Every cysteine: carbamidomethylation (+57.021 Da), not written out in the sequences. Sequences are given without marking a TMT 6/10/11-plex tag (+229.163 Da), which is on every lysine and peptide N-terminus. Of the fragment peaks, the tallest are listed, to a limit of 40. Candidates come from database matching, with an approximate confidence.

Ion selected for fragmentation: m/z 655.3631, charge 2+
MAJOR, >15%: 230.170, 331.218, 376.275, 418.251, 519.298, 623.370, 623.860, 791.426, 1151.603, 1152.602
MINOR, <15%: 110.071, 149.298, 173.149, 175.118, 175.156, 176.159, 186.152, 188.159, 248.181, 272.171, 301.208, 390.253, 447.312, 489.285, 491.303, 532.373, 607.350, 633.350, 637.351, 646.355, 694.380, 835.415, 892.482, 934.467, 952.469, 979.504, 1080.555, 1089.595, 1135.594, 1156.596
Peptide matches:
1) TSTPSCAK [0.99]
PTMs: only the fixed ones; Molecular formula: C49[13C]8H98N12[15N]2O18S; Calculated mass: 1308.7113 Da; Precursor error: +0.2 ppm; Cleavages seen: 7 of 7; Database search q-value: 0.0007; From protein: Microtubule-associated protein tau (Mapt, P10637); Location: 368-375; Stretches of unproven order: none
Labelled peaks: 230.170 = whole tag, 331.218 = b1, 376.275 = y1, 390.253 = a2, 418.251 = b2, 447.312 = y2, 491.303 = a3, 519.298 = b3, 607.350 = y3, 646.355 = precursor-H2O++, 694.380 = y4, 791.426 = y5, 892.482 = y6, 934.467 = b7, 979.504 = y7

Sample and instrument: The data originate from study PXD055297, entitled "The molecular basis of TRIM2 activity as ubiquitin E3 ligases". The study covers Homo sapiens and Mus musculus. The sample: method: TMT isobaric labelling, high pH reversed-phase fractionation, nanoLC-MS/MS DDA; fraction: fraction 10. The peptides result from digestion with trypsin. Peptide fragmentation: HCD.